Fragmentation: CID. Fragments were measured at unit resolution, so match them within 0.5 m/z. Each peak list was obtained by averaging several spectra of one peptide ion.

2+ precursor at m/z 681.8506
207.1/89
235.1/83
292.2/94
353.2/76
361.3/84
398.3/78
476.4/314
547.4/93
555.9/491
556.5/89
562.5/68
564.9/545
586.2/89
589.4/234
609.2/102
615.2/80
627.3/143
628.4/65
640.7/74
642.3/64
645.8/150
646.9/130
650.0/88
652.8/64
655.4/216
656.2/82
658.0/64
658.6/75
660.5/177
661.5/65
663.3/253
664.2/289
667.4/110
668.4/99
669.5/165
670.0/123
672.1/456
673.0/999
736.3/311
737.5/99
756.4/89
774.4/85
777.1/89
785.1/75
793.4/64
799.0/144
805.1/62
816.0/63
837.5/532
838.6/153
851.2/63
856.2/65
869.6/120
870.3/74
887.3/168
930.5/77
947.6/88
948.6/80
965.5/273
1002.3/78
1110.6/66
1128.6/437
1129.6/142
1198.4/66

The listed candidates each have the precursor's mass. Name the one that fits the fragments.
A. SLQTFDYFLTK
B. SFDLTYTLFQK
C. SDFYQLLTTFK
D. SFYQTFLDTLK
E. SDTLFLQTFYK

D, that is, SFYQTFLDTLK. Matched b and y ion counts: 2 for A, 4 for B, 2 for C, 14 for D and 2 for E.

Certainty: 0.99
Peak identities: 207.1 (a2); 235.1 (b2); 361.3 (y3); 398.3 (b3); 476.4 (y4); 555.9 (y9-H2O^2+); 564.9 (y9^2+); 589.4 (y5); 609.2 (b5-H2O); 627.3 (b5); 628.4 (b5 iso1); 673.0 (parent-H2O^2+); 736.3 (y6); 756.4 (b6-H2O); 774.4 (b6); 837.5 (y7); 838.6 (y7 iso1); 870.3 (b7-NH3); 887.3 (b7); 947.6 (y8-H2O); 965.5 (y8); 1110.6 (y9-H2O); 1128.6 (y9); 1129.6 (y9 iso1)